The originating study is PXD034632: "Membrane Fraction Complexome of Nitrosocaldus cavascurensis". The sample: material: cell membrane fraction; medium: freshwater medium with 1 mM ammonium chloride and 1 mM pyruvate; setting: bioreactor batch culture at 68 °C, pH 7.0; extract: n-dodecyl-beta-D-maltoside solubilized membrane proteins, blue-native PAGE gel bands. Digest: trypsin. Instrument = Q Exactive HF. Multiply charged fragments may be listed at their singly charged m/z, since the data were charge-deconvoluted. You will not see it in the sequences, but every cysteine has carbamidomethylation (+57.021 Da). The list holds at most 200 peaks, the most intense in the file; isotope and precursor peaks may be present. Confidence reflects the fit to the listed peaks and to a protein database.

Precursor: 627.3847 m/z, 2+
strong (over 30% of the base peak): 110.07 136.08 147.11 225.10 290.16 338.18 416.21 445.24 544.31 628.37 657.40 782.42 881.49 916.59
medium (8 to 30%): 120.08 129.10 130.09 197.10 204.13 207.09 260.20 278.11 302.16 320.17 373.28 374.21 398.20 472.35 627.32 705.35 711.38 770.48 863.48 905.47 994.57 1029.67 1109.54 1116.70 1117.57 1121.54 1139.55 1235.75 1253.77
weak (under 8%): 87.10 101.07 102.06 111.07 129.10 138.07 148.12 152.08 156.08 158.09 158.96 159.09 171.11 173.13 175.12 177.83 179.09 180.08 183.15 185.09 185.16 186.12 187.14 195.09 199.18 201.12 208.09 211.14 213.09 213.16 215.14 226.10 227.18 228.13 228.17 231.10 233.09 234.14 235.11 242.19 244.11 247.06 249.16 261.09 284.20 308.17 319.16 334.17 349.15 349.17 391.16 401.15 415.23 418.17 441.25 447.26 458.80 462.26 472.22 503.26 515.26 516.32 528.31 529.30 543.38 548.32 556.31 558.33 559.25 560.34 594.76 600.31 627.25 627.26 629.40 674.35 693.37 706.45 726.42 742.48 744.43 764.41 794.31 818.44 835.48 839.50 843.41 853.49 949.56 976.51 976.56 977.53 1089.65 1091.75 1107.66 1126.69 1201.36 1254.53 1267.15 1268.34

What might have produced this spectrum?
HSIPLYAVIIK (0.99)

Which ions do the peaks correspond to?
imm. H 110.07
b2 225.10
y8 916.59
b7 782.42
int PLYAV 544.31
int PLYAVI 657.40
b3 338.18
b8 881.49
imm. Y 136.08
y1 147.11
int PLYA 445.24
y2 260.20
precursor 1253.77
y10 1116.70
y9 1029.67
b6 711.38
y1-H2O 129.10
b3-H2O 320.17
b8-H2O 863.48
b2-H2O 207.09
y3 373.28
b9 994.57
y1-NH3 130.09
y4 472.35
int PLY 374.21
a2 197.10
b7-H2O 764.41
y6 706.45
y5 543.38
int IP 211.14
b2 isotope 226.10
int YAV 334.17
int IP-CO 183.15
y2-H2O 242.19
b9-H2O 976.56
int VI 213.16
int LYAV 447.26
b5 548.32
int SI-CO 173.13
int VI-CO 185.16
b8++ 441.25
int SI 201.12
a8 853.49
y8++ 458.80
int AVI 284.20
imm. H isotope 111.07
int II-CO 199.18
int YA 235.11
b6-H2O 693.37
int II 227.18
b10-H2O 1089.65
int AV 171.11
b2-H2O isotope 208.09
y1 isotope 148.12
b10 1107.66

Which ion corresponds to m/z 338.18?
The peak at m/z 338.18 is assigned to b3, which represents the first 3 residues (HSI), charge 1+.

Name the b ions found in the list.
b2, b3, b5, b6, b7, b8, b9 and b10.

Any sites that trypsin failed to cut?
No site was missed.

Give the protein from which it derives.
DUF1512 domain-containing protein (NCAV_1076, A0A2K5ARH6), residues 336 to 346.